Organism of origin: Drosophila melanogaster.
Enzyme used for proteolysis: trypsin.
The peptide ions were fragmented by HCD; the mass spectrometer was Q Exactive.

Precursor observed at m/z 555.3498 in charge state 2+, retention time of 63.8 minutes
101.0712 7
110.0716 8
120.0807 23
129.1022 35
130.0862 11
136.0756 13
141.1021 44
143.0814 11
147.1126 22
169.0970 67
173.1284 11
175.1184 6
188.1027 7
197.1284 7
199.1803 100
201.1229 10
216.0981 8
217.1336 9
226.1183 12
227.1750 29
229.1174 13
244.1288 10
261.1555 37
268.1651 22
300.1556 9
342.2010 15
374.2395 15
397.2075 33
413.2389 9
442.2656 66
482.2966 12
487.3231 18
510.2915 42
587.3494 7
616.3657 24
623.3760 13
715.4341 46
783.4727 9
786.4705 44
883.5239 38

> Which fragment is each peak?
147.11 y1 +K, 261.16 y2 +N, 374.24 y3 +I, 487.32 y4 +L, 616.37 y5 +E, 715.43 y6 +V, 786.47 y7 +A, 883.52 y8 +P, 442.27 y8^2+, 227.18 b2 +LI, 623.38 b6, 129.10 y1-H2O, 130.09 y1-NH3, 244.13 y2-NH3, 199.18 a2, 141.10 internal PA-CO, 169.10 internal PA, 201.12 internal VE-CO, 229.12 internal VE, 268.17 internal PAV, 300.16 internal AVE, 342.20 internal VEL, 397.21 internal PAVE, 413.24 internal AVEL, 510.29 internal PAVEL

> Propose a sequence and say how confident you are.
LIPAVELINK
Confidence in the match: high, 99%